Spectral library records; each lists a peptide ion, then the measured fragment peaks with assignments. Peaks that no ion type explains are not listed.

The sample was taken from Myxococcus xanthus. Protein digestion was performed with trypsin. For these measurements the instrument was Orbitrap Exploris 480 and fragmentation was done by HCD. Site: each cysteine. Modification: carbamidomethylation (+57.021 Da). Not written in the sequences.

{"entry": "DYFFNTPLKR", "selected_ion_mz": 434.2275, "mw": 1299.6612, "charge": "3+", "peak_list": [[251.103, 100, "a2"], [257.179, 4, "y4^2+"], [261.087, 3, "b2-18"], [262.118, 8, "internal-FN"], [267.149, 30, "internal-FF-28"], [279.097, 6, "b2"], [295.144, 8, "internal-FF"], [298.698, 4, "y5-18^2+"], [303.214, 2, "y2"], [307.703, 3, "y5^2+"], [339.239, 1, "internal-PLK"], [355.719, 4, "y6-18^2+"], [356.213, 3, "y6-17^2+"], [363.168, 3, "internal-FNT"], [364.724, 5, "y6^2+"], [409.187, 2, "internal-FFN"], [416.301, 2, "y3"], [429.252, 5, "y7-18^2+"], [438.259, 23, "y7^2+"], [496.324, 1, "y4-17"], [502.786, 3, "y8-18^2+"], [510.238, 1, "internal-FFNT"], [511.793, 23, "y8^2+"], [513.351, 33, "y4"], [614.398, 16, "y5"], [710.436, 4, "y6-18"], [711.420, 8, "y6-17"], [728.441, 37, "y6"], [858.481, 2, "y7-17"], [875.508, 8, "y7"]]}
Probability: 99%

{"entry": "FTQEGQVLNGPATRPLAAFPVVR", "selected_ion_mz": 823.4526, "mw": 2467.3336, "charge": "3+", "peak_list": [[258.109, 19, "internal-QE"], [297.119, 5, "internal-QEG-18"], [315.130, 10, "internal-QEG"], [359.170, 24, "b3-18"], [377.182, 9, "b3"], [443.189, 4, "internal-QEGQ"], [506.224, 13, "b4"], [613.871, 4, "y11^2+"], [673.296, 6, "b6-18"], [691.303, 6, "b6"], [697.915, 18, "y13^2+"], [726.428, 62, "y14^2+"], [740.742, 4, "y21^3+"], [772.364, 5, "b7-18"], [773.356, 5, "b7-17"], [774.938, 4, "y15-17^2+"], [783.450, 70, "y15^2+"], [790.369, 8, "b7"], [817.774, 13, "p-17^3+"], [831.479, 7, "y16-17^2+"], [839.992, 95, "y16^2+"], [889.527, 70, "y17^2+"], [945.035, 5, "y18-17^2+"], [953.557, 25, "y18^2+"], [969.593, 9, "y9"], [973.556, 11, "y19-17^2+"], [982.067, 100, "y19^2+"], [1037.578, 5, "y20-18^2+"], [1038.078, 12, "y20-17^2+"], [1046.592, 69, "y20^2+"], [1102.111, 16, "y21-17^2+"], [1110.629, 26, "y21^2+"]]}
Probability: 99%

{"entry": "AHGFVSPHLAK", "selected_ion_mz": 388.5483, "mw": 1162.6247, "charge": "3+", "peak_list": [[283.177, 47, "y5^2+"], [331.234, 39, "y3"], [364.870, 100, "y10^3+"], [413.191, 32, "b4"], [468.293, 65, "y4"], [473.748, 19, "b9^2+"], [512.261, 27, "b5"], [565.349, 91, "y5"], [581.283, 23, "b6-18"], [652.378, 66, "y6"], [751.447, 48, "y7"]]}
Probability: 99%

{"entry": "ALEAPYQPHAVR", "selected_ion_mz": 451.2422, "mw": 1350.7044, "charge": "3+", "peak_list": [[261.123, 18, "internal-PY"], [274.187, 2, "y2"], [290.173, 6, "y5^2+"], [292.129, 5, "internal-YQ"], [296.161, 1, "b3-18"], [306.156, 1, "internal-PHA"], [314.172, 9, "b3"], [332.159, 2, "internal-APY"], [345.226, 4, "y3"], [345.689, 11, "y6-17^2+"], [354.203, 3, "y6^2+"], [385.209, 2, "b4"], [389.182, 27, "internal-PYQ"], [435.732, 5, "y7^2+"], [460.219, 5, "internal-APYQ"], [475.747, 7, "y8-17^2+"], [482.283, 6, "y4"], [484.259, 58, "y8^2+"], [519.779, 18, "y9^2+"], [562.308, 2, "y5-17"], [575.293, 6, "y10-18^2+"], [579.336, 100, "y5"], [584.300, 2, "y10^2+"], [690.369, 5, "y6-17"], [707.395, 25, "y6"], [853.432, 3, "y7-17"], [870.457, 21, "y7"], [967.509, 17, "y8"]]}
Probability: 99%